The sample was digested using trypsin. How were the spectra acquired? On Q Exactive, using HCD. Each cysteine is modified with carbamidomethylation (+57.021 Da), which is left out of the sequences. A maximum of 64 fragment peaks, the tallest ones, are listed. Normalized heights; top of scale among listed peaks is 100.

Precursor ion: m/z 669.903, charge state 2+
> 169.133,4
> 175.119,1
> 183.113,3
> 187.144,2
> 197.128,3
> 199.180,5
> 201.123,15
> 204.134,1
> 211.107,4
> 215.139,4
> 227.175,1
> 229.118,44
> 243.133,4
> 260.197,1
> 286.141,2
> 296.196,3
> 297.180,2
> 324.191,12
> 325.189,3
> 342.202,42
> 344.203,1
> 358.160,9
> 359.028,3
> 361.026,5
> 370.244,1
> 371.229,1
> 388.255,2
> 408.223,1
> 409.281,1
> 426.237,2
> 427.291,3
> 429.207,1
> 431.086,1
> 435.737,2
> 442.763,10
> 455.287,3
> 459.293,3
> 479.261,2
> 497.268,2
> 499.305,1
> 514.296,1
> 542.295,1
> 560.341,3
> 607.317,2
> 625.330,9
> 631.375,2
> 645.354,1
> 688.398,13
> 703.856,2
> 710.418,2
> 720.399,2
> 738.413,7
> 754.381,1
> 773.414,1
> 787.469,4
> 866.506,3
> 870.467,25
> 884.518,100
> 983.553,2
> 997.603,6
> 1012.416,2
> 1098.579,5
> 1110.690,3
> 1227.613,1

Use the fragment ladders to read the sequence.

With a charge of 2+, the precursor at m/z 669.903 amounts to 1337.791 Da as a neutral molecule.

In the y series, reading runs from the C-terminus and begins at water plus a proton (19.018):
y2 260.197: +241.179 = a gap, perhaps K + L/I
y3 388.255: +128.058 = Q
y4 459.293: +71.038 = A
y5 560.341: +101.048 = T
y6 631.375: +71.034 = A
y7 688.398: +57.023 = G
y8 787.469: +99.071 = V
y9 884.518: +97.049 = P
y10 997.603: +113.085 = L/I
y11 1110.690: +113.087 = L/I
The whole peptide (MH+) lies 228.11 above the last y ion, matching a gap, perhaps D + L/I, or E + V, or M + P

From a start of one proton (1.007), the b ions read from the N-terminal end:
b2 229.118: +228.111 = a gap, perhaps D + L/I, or E + V, or M + P
b3 342.202: +113.084 = L/I
b4 455.287: +113.085 = L/I

Reading, N- to C-terminus: [228.111]LLPVGATAQ[241.179] (unresolved stretches are given as masses). Each L may be isoleucine.

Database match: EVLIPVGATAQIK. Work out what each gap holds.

The gap of 228.111 is EV, calculated 228.111.
The gap of 241.179 is IK, calculated 241.179.
Whole peptide: calculated 1337.792 Da, measured 1337.791.

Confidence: 0.99
Annotation: 884.518 [y9]; 229.118 [b2]; 342.202 [b3]; 201.123 [a2]; 688.398 [y7]; 324.191 [b3-H2O]; 442.763 [y9++]; 997.603 [y10]; 199.180 [LI-CO internal]; 169.133 [PV-CO internal]; 211.107 [b2-H2O]; 787.469 [y8]; 1110.690 [y11]; 560.341 [y5]; 459.293 [y4]; 325.189 [PVGA internal]; 427.291 [a4]; 197.128 [PV internal]; 455.287 [b4]; 866.506 [y9-H2O]; 497.268 [PVGATA internal]; 388.255 [y3]; 631.375 [y6]; 426.237 [PVGAT internal]; 227.175 [LI internal]; 499.305 [y10++]; 371.229 [y3-NH3]; 370.244 [y3-H2O]; 260.197 [y2]
Apparently also in the isolation window: IEDIPQEVLER, 2+, precursor 670.86. Ions: 175.119 [y1]; 243.133 [b2]; 358.160 [b3]; 645.354 [y5]; 773.414 [y6]; 870.467 [y7]; 983.553 [y8]; 1098.579 [y9]; 1227.613 [y10]